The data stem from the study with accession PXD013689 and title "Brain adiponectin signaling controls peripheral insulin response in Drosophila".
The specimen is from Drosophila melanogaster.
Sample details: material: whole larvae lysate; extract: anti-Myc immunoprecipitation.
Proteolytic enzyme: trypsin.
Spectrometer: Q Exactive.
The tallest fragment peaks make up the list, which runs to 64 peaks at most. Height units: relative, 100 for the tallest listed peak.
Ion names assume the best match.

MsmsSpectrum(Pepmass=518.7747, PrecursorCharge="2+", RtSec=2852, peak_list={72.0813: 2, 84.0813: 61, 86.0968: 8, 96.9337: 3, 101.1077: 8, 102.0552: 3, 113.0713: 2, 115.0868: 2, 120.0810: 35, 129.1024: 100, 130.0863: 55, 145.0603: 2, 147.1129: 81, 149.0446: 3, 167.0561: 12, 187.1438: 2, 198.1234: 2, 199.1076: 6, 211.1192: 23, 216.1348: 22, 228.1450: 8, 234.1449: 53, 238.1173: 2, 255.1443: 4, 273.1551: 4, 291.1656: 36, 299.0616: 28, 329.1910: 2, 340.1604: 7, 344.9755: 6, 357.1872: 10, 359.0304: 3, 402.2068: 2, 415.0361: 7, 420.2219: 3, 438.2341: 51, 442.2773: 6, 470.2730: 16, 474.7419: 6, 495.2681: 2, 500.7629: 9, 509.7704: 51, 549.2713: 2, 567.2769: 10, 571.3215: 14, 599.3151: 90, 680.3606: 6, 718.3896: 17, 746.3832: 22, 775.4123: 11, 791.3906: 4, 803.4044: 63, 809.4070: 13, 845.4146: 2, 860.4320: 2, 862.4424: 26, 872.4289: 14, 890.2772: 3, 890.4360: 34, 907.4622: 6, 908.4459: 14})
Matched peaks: y1 +K at 147.1129 | y2 +S at 234.1449 | y3 +G at 291.1656 | y4 +F at 438.2341 | y5 +E at 567.2769 | y6 +I at 680.3606 | y7 +E at 809.4070 | b2 +AR at 228.1450 | b3 +E at 357.1872 | b4 +I at 470.2730 | b5 +E at 599.3151 | b6 +F at 746.3832 | b7 +G at 803.4044 | b7²⁺ at 402.2068 | b8 +S at 890.4360 | y1-H2O at 129.1024 | y1-NH3 at 130.0863 | y2-H2O at 216.1348 | y3-H2O at 273.1551 | y4-H2O at 420.2219 | y5-H2O at 549.2713 | y7-H2O at 791.3906 | y8-NH3²⁺ at 474.7419 | b2-NH3 at 211.1192 | b3-NH3 at 340.1604 | b8-H2O at 872.4289 | a3 at 329.1910 | a4 at 442.2773 | a5 at 571.3215 | a6 at 718.3896 | a7 at 775.4123 | a8 at 862.4424 | prec-H2O²⁺ at 509.7704 | int GS at 145.0603 | immonium K-NH3 at 84.0813 | immonium L/I at 86.0968 | immonium K at 101.1077 | immonium E at 102.0552 | immonium F at 120.0810
First choice: AREIEFGSK
Chance of being right: 99%
Alternatives: none
Modified residues: none | Calculated monoisotopic mass: 1035.5349 Da | Explained intensity: 89% | Bond coverage: 7 of 8